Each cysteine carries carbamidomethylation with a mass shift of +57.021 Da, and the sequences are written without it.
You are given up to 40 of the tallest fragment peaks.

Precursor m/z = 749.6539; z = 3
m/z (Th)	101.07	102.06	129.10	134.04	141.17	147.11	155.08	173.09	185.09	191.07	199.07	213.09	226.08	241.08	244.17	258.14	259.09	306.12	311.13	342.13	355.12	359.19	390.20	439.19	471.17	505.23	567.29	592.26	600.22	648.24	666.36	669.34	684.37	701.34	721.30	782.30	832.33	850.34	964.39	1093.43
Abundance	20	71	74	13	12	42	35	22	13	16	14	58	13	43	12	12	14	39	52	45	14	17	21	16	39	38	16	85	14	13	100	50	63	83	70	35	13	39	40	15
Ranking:
1. EAQQKVPDEEENEESDNEK, probability 0.99
Mods: none | Chemical formula: C89H139N25O43 | Monoisotopic mass: 2245.9459 Da | Mass error: -2.7 ppm | Bonds covered: 9 of 18 | From protein: DNA topoisomerase 2-alpha (TOP2A, P11388) | Position in protein: 1092-1110 | Organism: Homo sapiens
Marked peaks:
101.07	immonium Q
102.06	a1
129.10	y1-H2O
147.11	y1
173.09	a2
185.09	internal PD-CO
213.09	internal PD
241.08	internal EE-H2O
258.14	y2-H2O
259.09	internal EE
311.13	b3-H2O
342.13	internal PDE
390.20	y3
439.19	b4-H2O
471.17	internal PDEE
505.23	y4
567.29	b5-H2O
592.26	y5
600.22	internal PDEEE
666.36	b6-H2O
684.37	b6
721.30	y6
782.30	y13++
832.33	y7-H2O
850.34	y7
964.39	y8
1093.43	y9

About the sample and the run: Species: Homo sapiens. Experimental condition: material: T lymphocyte nuclei; extract: TiO2 phosphopeptide enrichment; silac mix: resting vs IL-2 stimulated 5 min. Digestion protease: trypsin. Ion dissociation was performed by HCD.